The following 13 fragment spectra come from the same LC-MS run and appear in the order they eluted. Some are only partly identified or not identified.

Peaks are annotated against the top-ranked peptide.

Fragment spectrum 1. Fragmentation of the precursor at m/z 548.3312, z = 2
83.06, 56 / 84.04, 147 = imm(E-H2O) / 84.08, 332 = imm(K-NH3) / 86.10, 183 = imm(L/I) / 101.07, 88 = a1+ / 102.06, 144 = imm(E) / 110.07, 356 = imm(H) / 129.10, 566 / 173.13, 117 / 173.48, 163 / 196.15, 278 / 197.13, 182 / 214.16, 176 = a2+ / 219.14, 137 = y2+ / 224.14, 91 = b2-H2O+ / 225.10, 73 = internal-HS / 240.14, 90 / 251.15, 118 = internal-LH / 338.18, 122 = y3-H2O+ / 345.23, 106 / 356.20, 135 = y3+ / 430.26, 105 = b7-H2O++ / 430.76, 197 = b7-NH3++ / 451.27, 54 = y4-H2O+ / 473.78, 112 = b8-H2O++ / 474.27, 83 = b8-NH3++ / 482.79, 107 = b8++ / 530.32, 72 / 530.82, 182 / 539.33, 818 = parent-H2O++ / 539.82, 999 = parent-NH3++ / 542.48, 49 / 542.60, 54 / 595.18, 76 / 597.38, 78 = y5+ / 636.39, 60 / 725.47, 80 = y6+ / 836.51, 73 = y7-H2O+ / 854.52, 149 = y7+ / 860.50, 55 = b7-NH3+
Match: QLEKKLHSL (0.99)
Modifications: none

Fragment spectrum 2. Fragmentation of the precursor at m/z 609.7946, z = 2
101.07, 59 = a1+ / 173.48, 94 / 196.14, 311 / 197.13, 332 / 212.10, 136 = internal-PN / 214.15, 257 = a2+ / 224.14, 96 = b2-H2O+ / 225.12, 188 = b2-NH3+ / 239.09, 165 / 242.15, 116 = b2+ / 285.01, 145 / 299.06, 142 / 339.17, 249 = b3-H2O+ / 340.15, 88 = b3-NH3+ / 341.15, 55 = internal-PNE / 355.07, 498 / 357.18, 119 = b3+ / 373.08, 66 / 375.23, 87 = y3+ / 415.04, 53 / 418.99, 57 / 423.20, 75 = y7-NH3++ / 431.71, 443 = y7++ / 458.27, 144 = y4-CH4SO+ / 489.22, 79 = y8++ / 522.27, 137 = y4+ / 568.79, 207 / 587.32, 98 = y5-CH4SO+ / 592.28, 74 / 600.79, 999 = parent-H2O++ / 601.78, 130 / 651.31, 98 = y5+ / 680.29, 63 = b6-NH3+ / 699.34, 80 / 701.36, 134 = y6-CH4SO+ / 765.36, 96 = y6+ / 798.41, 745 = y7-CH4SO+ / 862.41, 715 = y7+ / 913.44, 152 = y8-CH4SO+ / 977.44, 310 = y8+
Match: QLDPNEM[Oxidation]RTV (0.99)
Modifications: oxidation on M7

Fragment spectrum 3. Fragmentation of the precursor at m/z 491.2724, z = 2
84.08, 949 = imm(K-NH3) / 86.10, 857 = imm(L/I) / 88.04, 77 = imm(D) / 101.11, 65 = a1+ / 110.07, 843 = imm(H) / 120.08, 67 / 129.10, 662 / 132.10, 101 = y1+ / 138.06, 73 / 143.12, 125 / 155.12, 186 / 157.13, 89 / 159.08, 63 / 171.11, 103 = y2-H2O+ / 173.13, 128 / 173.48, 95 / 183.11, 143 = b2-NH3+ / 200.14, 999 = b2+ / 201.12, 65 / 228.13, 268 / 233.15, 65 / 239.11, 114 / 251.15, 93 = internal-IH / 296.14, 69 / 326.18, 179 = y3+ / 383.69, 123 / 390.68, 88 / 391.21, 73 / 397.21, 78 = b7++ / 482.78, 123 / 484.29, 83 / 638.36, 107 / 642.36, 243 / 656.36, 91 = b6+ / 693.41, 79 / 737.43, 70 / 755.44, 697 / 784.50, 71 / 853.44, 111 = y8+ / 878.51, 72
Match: KAVEDIHGL (0.99)
Modifications: none

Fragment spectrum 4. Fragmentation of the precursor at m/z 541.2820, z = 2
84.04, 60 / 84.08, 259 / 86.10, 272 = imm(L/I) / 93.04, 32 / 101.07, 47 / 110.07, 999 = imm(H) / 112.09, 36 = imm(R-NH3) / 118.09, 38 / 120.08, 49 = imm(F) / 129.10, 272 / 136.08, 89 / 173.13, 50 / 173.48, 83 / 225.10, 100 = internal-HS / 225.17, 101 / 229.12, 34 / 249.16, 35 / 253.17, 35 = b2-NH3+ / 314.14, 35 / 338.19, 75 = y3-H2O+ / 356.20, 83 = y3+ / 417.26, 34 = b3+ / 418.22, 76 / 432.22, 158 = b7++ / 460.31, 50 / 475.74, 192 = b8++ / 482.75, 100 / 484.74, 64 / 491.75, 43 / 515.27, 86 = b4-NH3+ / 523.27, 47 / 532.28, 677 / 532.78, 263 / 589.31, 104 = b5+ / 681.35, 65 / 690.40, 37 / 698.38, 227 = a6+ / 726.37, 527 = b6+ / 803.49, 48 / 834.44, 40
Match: RIFDGHHSI (0.99)
Modifications: none

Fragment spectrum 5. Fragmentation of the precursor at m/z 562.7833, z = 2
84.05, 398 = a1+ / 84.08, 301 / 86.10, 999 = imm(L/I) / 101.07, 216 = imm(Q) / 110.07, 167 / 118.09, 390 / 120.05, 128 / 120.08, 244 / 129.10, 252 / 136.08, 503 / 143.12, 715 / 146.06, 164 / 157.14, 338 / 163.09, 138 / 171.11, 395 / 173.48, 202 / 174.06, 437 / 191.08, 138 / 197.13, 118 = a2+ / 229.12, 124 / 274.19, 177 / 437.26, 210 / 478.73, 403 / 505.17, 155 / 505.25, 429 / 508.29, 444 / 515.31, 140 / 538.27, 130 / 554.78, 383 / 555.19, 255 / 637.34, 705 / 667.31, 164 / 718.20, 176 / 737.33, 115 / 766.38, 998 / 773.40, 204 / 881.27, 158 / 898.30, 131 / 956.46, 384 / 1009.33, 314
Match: [Gln->pyro-Glu]-QLQEERPEL (0.45); else APPSTAPSGPGSV (0.10); else other (0.45)
The fragments do not clearly separate these candidates.

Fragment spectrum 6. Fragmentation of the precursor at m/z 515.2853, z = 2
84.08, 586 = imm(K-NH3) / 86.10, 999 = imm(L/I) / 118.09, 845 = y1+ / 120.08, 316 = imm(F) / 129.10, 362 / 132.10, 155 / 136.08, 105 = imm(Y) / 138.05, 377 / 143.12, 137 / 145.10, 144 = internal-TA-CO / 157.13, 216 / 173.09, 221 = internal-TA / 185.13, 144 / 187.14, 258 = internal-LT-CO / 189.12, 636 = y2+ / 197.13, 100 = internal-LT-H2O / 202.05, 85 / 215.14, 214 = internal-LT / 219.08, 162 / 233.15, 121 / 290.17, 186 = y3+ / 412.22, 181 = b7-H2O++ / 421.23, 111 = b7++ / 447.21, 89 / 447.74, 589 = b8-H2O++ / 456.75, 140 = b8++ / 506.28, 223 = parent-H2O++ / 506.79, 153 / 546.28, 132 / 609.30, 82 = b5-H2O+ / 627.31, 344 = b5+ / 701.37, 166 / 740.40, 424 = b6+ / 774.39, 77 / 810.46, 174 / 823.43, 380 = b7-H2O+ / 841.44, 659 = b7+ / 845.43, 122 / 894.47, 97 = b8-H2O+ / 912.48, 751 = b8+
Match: KTYSFLTAV (0.99)
Modifications: none

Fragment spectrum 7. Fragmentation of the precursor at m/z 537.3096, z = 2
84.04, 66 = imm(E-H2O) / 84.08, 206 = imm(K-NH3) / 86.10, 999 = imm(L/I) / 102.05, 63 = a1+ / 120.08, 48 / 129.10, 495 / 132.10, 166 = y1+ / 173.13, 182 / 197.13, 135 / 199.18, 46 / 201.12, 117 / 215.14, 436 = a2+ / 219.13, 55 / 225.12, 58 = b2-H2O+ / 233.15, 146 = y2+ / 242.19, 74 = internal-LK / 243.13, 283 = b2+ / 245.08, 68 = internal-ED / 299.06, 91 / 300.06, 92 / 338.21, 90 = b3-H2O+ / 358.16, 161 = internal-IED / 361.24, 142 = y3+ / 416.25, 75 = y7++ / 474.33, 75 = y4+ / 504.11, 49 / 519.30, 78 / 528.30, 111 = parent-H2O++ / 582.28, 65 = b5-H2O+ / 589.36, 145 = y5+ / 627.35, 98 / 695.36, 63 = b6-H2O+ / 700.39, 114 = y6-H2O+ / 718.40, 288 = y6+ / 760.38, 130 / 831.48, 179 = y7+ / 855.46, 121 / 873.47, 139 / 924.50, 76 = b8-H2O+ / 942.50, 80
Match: ELIEDLKTL (0.99)
Modifications: none

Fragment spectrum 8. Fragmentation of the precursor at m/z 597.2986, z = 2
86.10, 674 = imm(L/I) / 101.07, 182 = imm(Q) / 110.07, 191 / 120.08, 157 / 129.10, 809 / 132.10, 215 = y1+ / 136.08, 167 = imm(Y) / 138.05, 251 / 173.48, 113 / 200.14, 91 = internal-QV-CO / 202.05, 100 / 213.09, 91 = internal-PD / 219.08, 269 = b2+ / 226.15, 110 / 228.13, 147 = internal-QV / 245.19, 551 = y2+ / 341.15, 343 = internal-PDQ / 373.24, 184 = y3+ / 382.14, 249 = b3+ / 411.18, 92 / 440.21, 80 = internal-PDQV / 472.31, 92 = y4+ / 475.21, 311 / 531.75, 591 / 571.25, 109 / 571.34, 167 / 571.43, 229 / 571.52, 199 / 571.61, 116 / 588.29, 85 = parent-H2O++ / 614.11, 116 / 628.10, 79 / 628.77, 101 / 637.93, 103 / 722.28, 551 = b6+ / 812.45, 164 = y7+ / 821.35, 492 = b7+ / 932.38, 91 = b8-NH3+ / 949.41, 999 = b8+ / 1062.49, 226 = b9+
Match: AM[Oxidation]YPDQVQLL (0.99)
Modifications: oxidation on M2

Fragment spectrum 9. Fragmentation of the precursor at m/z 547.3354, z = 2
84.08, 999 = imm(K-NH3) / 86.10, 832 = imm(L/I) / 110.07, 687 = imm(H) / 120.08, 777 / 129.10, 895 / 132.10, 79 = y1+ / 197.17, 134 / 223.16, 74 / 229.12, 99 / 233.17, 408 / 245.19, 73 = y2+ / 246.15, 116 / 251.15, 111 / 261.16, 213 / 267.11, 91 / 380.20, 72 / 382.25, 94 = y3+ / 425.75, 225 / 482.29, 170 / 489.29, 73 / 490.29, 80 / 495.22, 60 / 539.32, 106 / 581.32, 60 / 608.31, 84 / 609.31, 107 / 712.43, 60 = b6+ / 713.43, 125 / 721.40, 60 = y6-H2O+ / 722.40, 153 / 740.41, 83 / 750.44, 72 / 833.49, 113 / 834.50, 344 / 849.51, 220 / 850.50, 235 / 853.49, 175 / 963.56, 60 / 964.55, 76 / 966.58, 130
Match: KLIDLEHLL (0.55); else other (0.45)

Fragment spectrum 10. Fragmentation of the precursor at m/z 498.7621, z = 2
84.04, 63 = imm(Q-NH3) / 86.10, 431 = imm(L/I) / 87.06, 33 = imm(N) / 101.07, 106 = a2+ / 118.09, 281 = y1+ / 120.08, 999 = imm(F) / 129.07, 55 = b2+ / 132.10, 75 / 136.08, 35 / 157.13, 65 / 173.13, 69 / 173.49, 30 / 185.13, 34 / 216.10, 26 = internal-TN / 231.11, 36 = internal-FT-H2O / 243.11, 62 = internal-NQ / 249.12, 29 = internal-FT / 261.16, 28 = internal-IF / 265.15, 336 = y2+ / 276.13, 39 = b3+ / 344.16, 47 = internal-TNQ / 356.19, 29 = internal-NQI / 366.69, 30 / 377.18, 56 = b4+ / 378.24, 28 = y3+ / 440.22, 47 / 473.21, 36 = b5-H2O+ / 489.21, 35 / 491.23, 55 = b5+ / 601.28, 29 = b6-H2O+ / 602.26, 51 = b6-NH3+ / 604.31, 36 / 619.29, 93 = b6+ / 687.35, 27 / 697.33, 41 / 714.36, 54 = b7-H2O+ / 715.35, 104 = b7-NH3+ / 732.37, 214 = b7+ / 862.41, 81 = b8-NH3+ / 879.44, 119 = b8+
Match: GAFTNQIFV (0.99)
Modifications: none

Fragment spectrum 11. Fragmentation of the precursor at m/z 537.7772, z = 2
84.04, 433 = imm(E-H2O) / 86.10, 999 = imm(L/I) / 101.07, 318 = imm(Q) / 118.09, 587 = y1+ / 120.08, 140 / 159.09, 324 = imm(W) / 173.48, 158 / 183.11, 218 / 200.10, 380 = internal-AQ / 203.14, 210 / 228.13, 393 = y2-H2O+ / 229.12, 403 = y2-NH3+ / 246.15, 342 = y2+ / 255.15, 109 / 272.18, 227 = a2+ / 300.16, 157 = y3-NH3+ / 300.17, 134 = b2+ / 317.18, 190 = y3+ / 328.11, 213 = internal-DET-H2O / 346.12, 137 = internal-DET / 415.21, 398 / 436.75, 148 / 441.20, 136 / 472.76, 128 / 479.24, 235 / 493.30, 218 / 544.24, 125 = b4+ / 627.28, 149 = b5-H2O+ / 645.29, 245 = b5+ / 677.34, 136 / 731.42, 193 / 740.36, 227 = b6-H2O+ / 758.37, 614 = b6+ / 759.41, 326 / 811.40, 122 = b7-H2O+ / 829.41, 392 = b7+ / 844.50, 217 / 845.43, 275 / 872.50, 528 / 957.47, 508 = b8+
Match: WLDETLAQV (0.98)
Modifications: none

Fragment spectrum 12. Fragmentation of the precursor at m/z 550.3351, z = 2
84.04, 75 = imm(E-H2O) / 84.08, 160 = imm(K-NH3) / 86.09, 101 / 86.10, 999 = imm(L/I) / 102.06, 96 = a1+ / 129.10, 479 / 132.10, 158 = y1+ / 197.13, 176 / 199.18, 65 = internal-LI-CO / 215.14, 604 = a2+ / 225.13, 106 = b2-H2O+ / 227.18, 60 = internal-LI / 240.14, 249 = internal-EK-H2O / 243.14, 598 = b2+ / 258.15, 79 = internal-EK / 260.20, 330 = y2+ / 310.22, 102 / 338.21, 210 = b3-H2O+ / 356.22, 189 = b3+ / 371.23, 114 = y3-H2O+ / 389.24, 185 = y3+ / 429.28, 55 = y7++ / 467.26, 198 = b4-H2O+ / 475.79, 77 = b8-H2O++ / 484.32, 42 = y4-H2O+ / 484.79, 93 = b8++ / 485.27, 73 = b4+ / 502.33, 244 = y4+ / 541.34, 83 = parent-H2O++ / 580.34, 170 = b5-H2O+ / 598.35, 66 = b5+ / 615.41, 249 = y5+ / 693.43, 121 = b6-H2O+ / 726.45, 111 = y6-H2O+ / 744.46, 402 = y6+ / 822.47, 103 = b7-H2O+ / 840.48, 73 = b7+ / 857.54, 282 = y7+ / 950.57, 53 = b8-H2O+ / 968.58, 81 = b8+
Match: ELIELLEKI (0.99)
Modifications: none

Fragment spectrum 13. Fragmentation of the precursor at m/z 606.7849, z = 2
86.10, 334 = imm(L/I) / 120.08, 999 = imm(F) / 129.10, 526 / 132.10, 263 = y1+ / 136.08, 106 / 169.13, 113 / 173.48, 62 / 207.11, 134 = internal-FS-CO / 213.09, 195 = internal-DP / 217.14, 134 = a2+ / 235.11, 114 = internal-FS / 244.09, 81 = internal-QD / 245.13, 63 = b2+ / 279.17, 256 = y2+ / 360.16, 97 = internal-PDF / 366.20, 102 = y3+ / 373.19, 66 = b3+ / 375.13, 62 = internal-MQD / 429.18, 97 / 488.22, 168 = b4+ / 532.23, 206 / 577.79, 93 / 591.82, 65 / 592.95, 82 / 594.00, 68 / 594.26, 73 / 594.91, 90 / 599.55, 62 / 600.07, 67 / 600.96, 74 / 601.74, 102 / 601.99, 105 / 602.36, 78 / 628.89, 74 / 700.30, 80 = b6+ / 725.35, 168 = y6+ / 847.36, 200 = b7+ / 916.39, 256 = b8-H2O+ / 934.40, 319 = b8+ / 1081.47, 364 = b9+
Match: IMQDPDFSFL (0.99)
Modifications: none

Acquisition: The sample comes from Homo sapiens. Keep in mind that nobody digested this sample with a protease before measuring it. Fragmentation: HCD; instrument: Orbitrap Fusion.